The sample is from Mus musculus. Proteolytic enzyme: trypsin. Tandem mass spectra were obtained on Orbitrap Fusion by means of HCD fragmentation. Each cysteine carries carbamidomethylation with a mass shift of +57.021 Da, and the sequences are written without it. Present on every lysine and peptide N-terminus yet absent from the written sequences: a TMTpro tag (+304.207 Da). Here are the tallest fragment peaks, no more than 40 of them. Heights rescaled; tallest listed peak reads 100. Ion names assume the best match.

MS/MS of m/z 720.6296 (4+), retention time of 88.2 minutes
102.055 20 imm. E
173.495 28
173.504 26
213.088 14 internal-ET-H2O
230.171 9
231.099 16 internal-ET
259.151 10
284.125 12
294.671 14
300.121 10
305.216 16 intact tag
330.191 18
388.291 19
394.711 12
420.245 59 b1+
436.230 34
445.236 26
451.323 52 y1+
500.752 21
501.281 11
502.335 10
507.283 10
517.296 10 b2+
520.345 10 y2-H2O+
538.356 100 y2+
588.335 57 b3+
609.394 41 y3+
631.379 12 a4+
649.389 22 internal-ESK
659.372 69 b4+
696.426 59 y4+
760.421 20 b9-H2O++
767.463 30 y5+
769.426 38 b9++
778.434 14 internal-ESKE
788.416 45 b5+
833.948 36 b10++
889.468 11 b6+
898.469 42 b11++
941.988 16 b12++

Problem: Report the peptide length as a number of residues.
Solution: A total of 19 residues.

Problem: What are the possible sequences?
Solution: DPAAETESKEESTEASASK
Probability: 0.99

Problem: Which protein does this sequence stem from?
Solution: Signal peptide peptidase (Hm13, Q9D8V0), residues 353 to 371.

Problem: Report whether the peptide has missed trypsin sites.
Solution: No cut occurred after K9, so the count is 1.

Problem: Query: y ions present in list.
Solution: y1, y2, y3, y4 and y5.